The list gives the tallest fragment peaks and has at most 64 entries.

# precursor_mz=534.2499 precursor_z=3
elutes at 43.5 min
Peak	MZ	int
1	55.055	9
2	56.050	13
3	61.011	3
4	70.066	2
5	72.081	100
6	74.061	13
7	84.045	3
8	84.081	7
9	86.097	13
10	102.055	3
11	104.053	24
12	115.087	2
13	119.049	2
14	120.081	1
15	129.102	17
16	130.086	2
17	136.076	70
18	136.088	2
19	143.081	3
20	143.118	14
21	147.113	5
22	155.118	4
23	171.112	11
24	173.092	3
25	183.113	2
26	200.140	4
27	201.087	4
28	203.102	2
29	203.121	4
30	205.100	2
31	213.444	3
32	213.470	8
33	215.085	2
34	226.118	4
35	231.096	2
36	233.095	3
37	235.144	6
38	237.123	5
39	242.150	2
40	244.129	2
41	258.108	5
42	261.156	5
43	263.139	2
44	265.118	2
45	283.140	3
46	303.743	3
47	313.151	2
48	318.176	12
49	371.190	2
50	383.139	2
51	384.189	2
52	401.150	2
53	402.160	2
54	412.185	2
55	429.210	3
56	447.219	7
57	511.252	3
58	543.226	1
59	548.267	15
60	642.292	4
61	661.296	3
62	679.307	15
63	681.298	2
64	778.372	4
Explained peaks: 72.081 = immonium V, 74.061 = y1^2, 84.045 = immonium E-H2O, 84.081 = immonium K-NH3, 102.055 = immonium E, 104.053 = immonium M, 115.087 = internal AA-CO, 129.102 = y1-H2O, 130.086 = y1-NH3, 136.076 = immonium Y, 143.081 = internal AA, 143.118 = a2, 147.113 = y1, 171.112 = b2, 173.092 = internal AE-CO, 201.087 = internal AE, 203.102 = internal TE-CO, 205.100 = internal MT-CO, 215.085 = internal MT-H2O, 231.096 = internal TE, 233.095 = internal MT, 235.144 = internal YV-CO, 237.123 = internal TY-CO, 242.150 = b3, 244.129 = y2-NH3, 258.108 = internal AEG, 261.156 = y2, 263.139 = internal YV, 265.118 = internal TY, 318.176 = y3, 371.190 = b4, 402.160 = internal TEGN, 429.210 = y4-H2O, 447.219 = y4, 548.267 = y5, 642.292 = b7-H2O, 661.296 = y6-H2O, 679.307 = y6, 778.372 = y7
Call: VAAEGMTYVMTEGNK, high
Modified residues: none
Theoretical neutral mass: 1599.7273 Da
Error: +0.4 ppm
Source protein: Elongation factor Ts (tsf, A0A3F3GZQ5)
Position in protein: 55-69
Protein's organism: Fructobacillus tropaeoli
Precursor neutral mass: 1599.728 Da
Order taken from the database: V1-A2, G5-Y8

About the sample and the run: This one is from Fructobacillus tropaeoli. Sample details: strain: CRL 2034; material: cell-free extract; medium: MRSf; time: 24 h growth; extract: size-exclusion chromatography selenium peak fraction, trypsin digest. The protein sample was treated with trypsin for digestion. Acquired on Q Exactive HF with HCD.